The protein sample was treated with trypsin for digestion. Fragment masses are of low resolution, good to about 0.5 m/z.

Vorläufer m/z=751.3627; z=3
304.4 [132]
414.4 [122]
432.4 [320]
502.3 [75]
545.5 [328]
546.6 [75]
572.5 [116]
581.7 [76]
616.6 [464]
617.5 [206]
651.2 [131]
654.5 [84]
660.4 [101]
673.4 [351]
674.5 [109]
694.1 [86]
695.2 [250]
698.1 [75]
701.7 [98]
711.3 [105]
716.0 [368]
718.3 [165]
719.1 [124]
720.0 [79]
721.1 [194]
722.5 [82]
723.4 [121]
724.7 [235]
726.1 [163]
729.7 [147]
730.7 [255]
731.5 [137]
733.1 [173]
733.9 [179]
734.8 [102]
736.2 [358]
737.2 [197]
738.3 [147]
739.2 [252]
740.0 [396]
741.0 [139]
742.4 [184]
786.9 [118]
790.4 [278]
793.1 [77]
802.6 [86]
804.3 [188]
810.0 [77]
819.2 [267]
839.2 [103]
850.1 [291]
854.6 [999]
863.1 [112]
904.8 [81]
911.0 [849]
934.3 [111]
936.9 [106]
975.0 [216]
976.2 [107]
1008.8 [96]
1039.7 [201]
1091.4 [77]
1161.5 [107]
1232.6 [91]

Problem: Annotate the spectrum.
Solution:
304.4  y2
432.4  y3
545.5  y4
673.4  y6
804.3  y7
1091.4  y10
502.3  b5
722.5  b7
1161.5  b11
581.7  b11^2
1232.6  b12
660.4  b13^2
790.4  b15^2
819.2  b16^2
854.6  b17^2
911.0  b18^2
975.0  b19^2
1039.7  b20^2
572.5  b11-18^2
716.0  b14-18^2
810.0  b16-18^2
616.6  y5 or b12^2
674.5  y6 isotope

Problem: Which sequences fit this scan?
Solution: M(ox)PSAVGYQPTLASEMGALQER
Confidence in the match: 0.99

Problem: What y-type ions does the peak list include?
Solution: y2, y3, y4, y6, y7 and y10.

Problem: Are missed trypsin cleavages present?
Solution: The peptide contains none.